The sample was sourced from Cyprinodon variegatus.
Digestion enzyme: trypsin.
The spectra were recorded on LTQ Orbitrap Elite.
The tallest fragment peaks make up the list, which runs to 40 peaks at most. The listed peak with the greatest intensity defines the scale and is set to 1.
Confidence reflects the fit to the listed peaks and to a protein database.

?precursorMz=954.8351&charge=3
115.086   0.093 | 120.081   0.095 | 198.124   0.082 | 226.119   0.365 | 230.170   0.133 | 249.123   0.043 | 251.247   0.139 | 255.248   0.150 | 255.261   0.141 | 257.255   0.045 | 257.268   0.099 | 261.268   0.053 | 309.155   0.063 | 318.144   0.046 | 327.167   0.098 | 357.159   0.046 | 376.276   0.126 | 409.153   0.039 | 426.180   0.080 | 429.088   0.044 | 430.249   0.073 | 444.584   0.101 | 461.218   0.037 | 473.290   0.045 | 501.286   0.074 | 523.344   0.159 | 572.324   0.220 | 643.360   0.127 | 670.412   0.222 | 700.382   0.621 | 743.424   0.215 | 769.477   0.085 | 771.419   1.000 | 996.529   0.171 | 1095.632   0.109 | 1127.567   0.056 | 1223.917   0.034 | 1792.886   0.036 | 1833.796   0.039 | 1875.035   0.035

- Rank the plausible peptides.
  1. [TMT6plex]-AEAAAGAPQMSFTFASPTQVFFK[TMT6plex] (confidence 0.99)

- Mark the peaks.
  {"b(7)": 771.42, "b(6)": 700.38, "internal-PQ": 226.12, "y(3)": 670.41, "b(4)": 572.32, "a(7)": 743.42, "b(9)": 996.53, "y(2)": 523.34, "tag ion": 230.17, "b(5)": 643.36, "y(1)": 376.28, "y(7)": 1095.63, "internal-PTQ": 327.17, "immonium F": 120.08, "y(4)": 769.48, "internal-PQ-CO": 198.12, "b(3)": 501.29, "b(2)": 430.25, "internal-PTQ-H2O": 309.16, "b(10)": 1127.57, "internal-PQM": 357.16, "a(3)": 473.29, "internal-FT": 249.12}

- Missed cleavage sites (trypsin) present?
  No, none.